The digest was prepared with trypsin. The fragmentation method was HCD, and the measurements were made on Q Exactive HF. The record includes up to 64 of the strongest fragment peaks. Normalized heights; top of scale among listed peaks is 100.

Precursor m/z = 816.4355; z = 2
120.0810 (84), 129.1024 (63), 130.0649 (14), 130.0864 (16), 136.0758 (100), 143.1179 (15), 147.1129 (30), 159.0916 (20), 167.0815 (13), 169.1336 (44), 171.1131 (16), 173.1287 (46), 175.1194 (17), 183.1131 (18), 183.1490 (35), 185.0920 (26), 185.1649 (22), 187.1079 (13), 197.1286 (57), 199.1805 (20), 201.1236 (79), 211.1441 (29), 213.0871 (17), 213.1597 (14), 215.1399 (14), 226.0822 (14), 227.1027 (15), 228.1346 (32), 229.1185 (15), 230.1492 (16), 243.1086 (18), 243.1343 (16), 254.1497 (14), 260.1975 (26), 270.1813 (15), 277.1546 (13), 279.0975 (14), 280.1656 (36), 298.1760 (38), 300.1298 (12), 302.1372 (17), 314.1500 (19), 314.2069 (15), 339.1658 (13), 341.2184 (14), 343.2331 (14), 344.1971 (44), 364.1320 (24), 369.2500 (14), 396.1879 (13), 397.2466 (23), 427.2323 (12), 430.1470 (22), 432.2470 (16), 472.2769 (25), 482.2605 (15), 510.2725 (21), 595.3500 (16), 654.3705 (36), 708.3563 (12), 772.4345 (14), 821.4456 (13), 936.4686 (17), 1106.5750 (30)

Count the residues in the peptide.
It has 15 residues.

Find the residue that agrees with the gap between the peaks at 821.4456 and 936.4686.
A gap of 115.0230 fits aspartate (D), residue mass 115.0269.

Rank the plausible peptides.
1. INQGLGLDLFEGDIK, 99%

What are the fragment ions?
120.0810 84 F immonium
129.1024 63 y1-H2O
130.0649 14 unassigned
130.0864 16 y1-NH3
136.0758 100 unassigned
143.1179 15 unassigned
147.1129 30 y1
159.0916 20 unassigned
167.0815 13 unassigned
169.1336 44 unassigned
171.1131 16 unassigned
173.1287 46 unassigned
175.1194 17 unassigned
183.1131 18 unassigned
183.1490 35 unassigned
185.0920 26 unassigned
185.1649 22 unassigned
187.1079 13 unassigned
197.1286 57 unassigned
199.1805 20 unassigned
201.1236 79 unassigned
211.1441 29 unassigned
213.0871 17 unassigned
213.1597 14 unassigned
215.1399 14 unassigned
226.0822 14 unassigned
227.1027 15 unassigned
228.1346 32 b2
229.1185 15 unassigned
230.1492 16 unassigned
243.1086 18 unassigned
243.1343 16 unassigned
254.1497 14 unassigned
260.1975 26 y2
270.1813 15 unassigned
277.1546 13 unassigned
279.0975 14 unassigned
280.1656 36 unassigned
298.1760 38 unassigned
300.1298 12 unassigned
302.1372 17 unassigned
314.1500 19 unassigned
314.2069 15 unassigned
339.1658 13 b3-NH3
341.2184 14 unassigned
343.2331 14 unassigned
344.1971 44 unassigned
364.1320 24 unassigned
369.2500 14 unassigned
396.1879 13 b4-NH3
397.2466 23 unassigned
427.2323 12 unassigned
430.1470 22 unassigned
432.2470 16 y4
472.2769 25 unassigned
482.2605 15 unassigned
510.2725 21 unassigned
595.3500 16 unassigned
654.3705 36 unassigned
708.3563 12 y6
772.4345 14 unassigned
821.4456 13 y7
936.4686 17 y8
1106.5750 30 y10

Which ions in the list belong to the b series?
b2.